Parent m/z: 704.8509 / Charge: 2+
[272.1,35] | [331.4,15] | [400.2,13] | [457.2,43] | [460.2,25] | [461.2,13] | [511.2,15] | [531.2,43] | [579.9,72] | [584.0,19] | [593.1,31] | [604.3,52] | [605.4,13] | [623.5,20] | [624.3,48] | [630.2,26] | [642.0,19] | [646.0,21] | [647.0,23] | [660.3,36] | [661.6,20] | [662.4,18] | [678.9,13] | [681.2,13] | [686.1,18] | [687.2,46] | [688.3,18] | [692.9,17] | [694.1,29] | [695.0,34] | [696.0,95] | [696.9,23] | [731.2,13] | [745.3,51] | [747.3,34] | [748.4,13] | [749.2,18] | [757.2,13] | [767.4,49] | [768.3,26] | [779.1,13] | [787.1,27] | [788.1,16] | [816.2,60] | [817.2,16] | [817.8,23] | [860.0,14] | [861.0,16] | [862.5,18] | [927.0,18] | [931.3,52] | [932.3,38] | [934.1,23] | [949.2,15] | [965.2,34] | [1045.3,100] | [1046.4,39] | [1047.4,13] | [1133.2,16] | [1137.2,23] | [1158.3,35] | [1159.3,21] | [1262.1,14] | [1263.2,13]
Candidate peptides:
#1 YSINDADVAELAK [99%]
Modifications: none
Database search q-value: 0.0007
Marked peaks:
[272.1,35] "unknown" | [331.4,15] "unknown" | [400.2,13] "unknown" | [457.2,43] "unknown" | [460.2,25] "y4" | [461.2,13] "unknown" | [511.2,15] "unknown" | [531.2,43] "y5" | [579.9,72] "y11(2+)" | [584.0,19] "unknown" | [593.1,31] "b5" | [604.3,52] "unknown" | [605.4,13] "unknown" | [623.5,20] "unknown" | [624.3,48] "unknown" | [630.2,26] "y6" | [642.0,19] "unknown" | [646.0,21] "unknown" | [647.0,23] "b6-NH3" | [660.3,36] "unknown" | [661.6,20] "unknown" | [662.4,18] "unknown" | [678.9,13] "unknown" | [681.2,13] "unknown" | [686.1,18] "unknown" | [687.2,46] "unknown" | [688.3,18] "unknown" | [692.9,17] "unknown" | [694.1,29] "unknown" | [695.0,34] "unknown" | [696.0,95] "precursor-H2O(2+)" | [696.9,23] "unknown" | [731.2,13] "unknown" | [745.3,51] "y7" | [747.3,34] "unknown" | [748.4,13] "unknown" | [749.2,18] "unknown" | [757.2,13] "unknown" | [767.4,49] "unknown" | [768.3,26] "unknown" | [779.1,13] "b7" | [787.1,27] "unknown" | [788.1,16] "unknown" | [816.2,60] "y8" | [817.2,16] "y8 13C" | [817.8,23] "unknown" | [860.0,14] "unknown" | [861.0,16] "unknown" | [862.5,18] "unknown" | [927.0,18] "unknown" | [931.3,52] "y9" | [932.3,38] "y9 13C" | [934.1,23] "unknown" | [949.2,15] "b9" | [965.2,34] "unknown" | [1045.3,100] "y10" | [1046.4,39] "y10 13C" | [1047.4,13] "unknown" | [1133.2,16] "unknown" | [1137.2,23] "unknown" | [1158.3,35] "y11" | [1159.3,21] "y11 13C" | [1262.1,14] "unknown" | [1263.2,13] "unknown"

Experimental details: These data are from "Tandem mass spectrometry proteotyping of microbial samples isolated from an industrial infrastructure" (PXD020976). Enzyme used for proteolysis: trypsin. Instrument | LTQ Orbitrap. Fragment masses are of low resolution, good to about 0.5 m/z.